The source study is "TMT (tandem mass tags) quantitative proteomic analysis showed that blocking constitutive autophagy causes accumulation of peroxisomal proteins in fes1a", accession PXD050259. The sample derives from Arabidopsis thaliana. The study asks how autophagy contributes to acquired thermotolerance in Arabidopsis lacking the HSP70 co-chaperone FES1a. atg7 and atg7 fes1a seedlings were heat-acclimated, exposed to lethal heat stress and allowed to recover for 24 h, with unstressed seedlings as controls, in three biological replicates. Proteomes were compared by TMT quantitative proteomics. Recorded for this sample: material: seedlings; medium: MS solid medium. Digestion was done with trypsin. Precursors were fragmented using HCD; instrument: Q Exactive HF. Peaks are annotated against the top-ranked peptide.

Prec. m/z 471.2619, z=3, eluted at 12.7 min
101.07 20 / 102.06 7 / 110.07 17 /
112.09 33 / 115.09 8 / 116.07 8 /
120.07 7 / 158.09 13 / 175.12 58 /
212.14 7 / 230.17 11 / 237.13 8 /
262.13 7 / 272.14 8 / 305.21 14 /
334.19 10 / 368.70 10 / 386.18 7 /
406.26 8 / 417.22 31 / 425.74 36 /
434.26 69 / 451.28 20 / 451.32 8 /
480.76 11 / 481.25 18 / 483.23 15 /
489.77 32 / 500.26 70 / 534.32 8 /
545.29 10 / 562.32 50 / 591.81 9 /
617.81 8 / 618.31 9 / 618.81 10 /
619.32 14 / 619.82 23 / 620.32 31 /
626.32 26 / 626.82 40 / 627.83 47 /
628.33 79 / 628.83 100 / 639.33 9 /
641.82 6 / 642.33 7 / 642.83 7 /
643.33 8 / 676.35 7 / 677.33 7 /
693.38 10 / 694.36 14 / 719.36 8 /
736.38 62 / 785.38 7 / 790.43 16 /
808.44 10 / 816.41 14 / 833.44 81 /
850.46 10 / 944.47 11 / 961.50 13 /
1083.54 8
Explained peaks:
175.12,y1 +R
500.26,y4 +PNN
850.46,y7 +PPR
425.74,y7++
489.77,y8++ +Q
434.26,b1 +[TMTpro]-E
562.32,b2 +Q
158.09,y1-NH3
272.14,y2-NH3
386.18,y3-NH3
483.23,y4-NH3
639.33,y5-NH3
736.38,y6-NH3
368.70,y6-NH3++
833.44,y7-NH3
417.22,y7-NH3++
961.50,y8-NH3
481.25,y8-NH3++
545.29,b2-NH3
406.26,a1
534.32,a2
676.35,internal PPRPNN
101.07,imm Q
102.06,imm E
112.09,imm R-NH3
305.21,whole tag
Call: [TMTpro]-EQPPRPNNR
Probability correct: 0.99
PTMs: a TMTpro tag on the N-terminus
Theoretical neutral mass: 1410.7652 Da
Error: -1.0 ppm
Measured neutral mass: 1410.764 Da
Stretches of unproven order: P3-R5, P6-N8